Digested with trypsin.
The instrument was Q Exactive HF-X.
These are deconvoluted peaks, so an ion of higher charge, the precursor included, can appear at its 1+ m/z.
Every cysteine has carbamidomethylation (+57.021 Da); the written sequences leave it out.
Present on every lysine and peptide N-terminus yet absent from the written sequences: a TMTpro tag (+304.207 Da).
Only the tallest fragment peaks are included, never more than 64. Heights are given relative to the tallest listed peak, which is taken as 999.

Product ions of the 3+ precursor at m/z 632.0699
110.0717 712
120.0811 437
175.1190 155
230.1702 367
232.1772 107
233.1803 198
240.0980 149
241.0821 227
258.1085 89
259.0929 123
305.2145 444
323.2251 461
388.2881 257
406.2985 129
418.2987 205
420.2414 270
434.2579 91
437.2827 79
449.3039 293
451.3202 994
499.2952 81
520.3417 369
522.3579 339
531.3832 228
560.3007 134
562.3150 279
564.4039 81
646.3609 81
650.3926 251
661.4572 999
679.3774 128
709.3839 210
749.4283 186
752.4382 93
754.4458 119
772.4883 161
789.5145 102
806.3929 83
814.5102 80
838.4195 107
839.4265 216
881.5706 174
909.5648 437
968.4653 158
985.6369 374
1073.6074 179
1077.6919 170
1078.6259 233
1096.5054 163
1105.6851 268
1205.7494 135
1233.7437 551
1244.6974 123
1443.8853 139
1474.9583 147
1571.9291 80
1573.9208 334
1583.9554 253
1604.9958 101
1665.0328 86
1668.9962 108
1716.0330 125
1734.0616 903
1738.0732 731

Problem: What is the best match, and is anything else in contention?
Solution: DGKPVQPIK
Reliability: confident, 99%

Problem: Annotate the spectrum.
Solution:
whole tag	305.2145
b1+	420.2414
y1+	451.3202
y2+	564.4039
y3+	661.4572
y4-NH3+	772.4883
y4+	789.5145
a3+	881.5706
b3+	909.5648
y6+	985.6369
a5+	1077.6919
b5+	1105.6851
a6+	1205.7494
b6+	1233.7437
b8+	1443.8853
y8+	1474.9583

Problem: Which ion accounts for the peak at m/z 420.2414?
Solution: Ion b1+ is the peak at m/z 420.2414: the first residue (D), charge 1+.